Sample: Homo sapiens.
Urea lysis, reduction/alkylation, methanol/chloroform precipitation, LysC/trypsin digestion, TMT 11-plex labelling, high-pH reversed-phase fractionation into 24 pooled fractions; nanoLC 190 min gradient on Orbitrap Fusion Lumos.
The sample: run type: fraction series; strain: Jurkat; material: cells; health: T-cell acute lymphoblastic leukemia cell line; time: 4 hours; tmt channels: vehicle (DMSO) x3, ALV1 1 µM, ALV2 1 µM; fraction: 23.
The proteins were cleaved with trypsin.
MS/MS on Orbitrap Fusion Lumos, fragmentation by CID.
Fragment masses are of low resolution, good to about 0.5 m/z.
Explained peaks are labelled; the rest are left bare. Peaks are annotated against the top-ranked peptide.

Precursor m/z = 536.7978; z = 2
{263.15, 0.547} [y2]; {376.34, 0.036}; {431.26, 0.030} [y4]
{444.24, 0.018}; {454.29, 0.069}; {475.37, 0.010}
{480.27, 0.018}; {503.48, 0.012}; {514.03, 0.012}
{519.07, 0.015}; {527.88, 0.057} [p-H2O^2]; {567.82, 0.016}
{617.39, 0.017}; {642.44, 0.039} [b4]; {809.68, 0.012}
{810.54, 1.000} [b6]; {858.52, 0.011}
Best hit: [TMT6plex]-PLSDPAPF
Confidence: 55%
Alternative assignments: none
Measured neutral mass: 1071.581 Da